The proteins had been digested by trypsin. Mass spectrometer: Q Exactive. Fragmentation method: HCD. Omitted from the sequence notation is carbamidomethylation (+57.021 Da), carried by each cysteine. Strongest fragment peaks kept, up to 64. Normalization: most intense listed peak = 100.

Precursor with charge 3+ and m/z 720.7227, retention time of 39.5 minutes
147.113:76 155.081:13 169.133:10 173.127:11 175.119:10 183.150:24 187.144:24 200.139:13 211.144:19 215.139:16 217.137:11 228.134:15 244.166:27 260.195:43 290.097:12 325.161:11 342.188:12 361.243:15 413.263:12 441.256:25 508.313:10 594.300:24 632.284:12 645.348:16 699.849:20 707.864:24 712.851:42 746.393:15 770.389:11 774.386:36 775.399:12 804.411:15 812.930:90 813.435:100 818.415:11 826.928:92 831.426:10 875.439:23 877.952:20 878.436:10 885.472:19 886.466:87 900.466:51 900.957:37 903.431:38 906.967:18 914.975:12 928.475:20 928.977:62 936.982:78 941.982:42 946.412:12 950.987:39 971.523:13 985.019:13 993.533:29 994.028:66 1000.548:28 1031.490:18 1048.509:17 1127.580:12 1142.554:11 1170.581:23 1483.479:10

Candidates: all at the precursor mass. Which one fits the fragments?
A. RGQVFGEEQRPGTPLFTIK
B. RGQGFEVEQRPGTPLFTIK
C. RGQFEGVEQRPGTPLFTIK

RGQVFGEEQRPGTPLFTIK, labeled A. b and y ions with a match: 15 for A, 13 for B and 13 for C.

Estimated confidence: secure
Marked peaks:
| m/z | ion |
|---|---|
| 147.113 | y1 |
| 155.081 | PG internal |
| 183.150 | PL-CO internal |
| 187.144 | TI-CO internal |
| 200.139 | QV-CO internal |
| 211.144 | PL internal |
| 215.139 | TI internal |
| 228.134 | QV internal |
| 260.195 | y2 |
| 325.161 | b3-NH3 |
| 342.188 | b3 |
| 361.243 | y3 |
| 413.263 | a4 |
| 441.256 | b4 |
| 508.313 | y4 |
| 594.300 | b10(2+) |
| 645.348 | b6 |
| 712.851 | b13-H2O(2+) |
| 746.393 | a7 |
| 770.389 | b14(2+) |
| 774.386 | b7 |
| 818.415 | b15-NH3(2+) |
| 826.928 | b15(2+) |
| 875.439 | a8 |
| 900.466 | b16(2+) |
| 903.431 | b8 |
| 941.982 | b17-H2O(2+) |
| 950.987 | b17(2+) |
| 993.533 | y18-H2O(2+) |
| 994.028 | y18-H2O(2+) M+1 |
| 1031.490 | b9 |